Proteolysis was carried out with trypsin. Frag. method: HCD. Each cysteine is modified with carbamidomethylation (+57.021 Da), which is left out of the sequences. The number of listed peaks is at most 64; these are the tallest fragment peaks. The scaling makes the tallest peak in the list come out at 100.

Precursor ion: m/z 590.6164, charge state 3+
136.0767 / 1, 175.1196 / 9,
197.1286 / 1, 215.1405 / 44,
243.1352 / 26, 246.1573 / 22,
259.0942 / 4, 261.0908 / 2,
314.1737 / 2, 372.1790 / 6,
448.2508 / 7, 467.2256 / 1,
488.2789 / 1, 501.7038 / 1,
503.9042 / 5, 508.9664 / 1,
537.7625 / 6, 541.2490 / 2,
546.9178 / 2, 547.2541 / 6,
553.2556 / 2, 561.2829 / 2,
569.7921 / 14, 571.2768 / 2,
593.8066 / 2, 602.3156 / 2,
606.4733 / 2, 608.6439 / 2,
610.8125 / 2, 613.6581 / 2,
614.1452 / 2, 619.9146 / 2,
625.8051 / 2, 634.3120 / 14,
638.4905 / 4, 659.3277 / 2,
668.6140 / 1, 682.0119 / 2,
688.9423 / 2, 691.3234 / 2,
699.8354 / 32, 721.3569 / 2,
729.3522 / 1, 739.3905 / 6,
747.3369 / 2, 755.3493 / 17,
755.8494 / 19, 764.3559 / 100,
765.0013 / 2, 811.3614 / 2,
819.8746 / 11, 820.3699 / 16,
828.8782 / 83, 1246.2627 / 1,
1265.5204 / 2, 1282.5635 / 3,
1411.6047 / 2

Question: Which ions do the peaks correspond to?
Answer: y1 +R = 175.1196, y2 +A = 246.1573, y6 = 739.3905, y7^2 +R = 448.2508, y9^2 +NE = 569.7921, y10^2 +E = 634.3120, y11^2 +M = 699.8354, y12^2 +E = 764.3559, y13^2 +E = 828.8782, b2 +IE = 243.1352, b3 +E = 372.1790, b10 = 1282.5635, y9-17^2 = 561.2829, y10-17^2 = 625.8051, y11-17^2 = 691.3234, y12-18^2 = 755.3493, y12-17^2 = 755.8494, y13-18^2 = 819.8746, y13-17^2 = 820.3699, b10-17 = 1265.5204, a2 = 215.1405, int(EE) = 259.0942, int(EM) = 261.0908, int(LEA) = 314.1737

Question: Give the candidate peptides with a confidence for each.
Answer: IEEMENERHNLEAR
Estimated confidence: almost certain, 99%